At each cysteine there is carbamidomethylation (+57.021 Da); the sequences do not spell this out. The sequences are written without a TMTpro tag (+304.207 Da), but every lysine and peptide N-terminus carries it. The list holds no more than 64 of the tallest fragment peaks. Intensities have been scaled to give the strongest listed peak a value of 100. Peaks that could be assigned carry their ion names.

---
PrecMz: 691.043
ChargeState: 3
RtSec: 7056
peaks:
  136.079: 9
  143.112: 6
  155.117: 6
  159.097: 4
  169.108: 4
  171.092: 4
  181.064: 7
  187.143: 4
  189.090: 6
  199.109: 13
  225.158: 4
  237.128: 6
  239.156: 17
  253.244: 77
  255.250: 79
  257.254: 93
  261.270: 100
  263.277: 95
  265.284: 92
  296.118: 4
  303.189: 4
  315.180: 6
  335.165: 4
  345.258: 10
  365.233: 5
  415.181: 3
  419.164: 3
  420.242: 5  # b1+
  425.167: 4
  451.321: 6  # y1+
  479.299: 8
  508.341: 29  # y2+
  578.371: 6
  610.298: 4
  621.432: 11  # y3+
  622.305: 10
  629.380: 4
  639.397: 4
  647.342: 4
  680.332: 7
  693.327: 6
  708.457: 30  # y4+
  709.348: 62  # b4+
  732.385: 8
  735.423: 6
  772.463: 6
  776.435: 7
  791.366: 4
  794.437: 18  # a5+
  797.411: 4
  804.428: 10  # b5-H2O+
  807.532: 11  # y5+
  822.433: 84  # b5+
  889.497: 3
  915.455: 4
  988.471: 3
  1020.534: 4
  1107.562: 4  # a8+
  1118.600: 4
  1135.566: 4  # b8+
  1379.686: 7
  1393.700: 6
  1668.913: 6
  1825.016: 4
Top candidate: DMASLPESEVSLGK - near certain, 99%
Elemental formula: C77[13C]14H153N17[15N]4O30S | Share of listed intensity explained: 26% | Cleavages seen: 9 of 13 | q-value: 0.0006 | Order not shown by the fragments: M2-S4, P6-S8

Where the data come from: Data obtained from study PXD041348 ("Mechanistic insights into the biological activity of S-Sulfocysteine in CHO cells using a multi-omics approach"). Source organism: Cricetulus griseus. Sample details: run type: fraction series; strain: CHO-K1 GS; material: cells; extract: tryptic peptides, high pH reversed-phase fraction; fraction: fraction 2. Enzyme: trypsin. These spectra were measured on timsTOF Pro.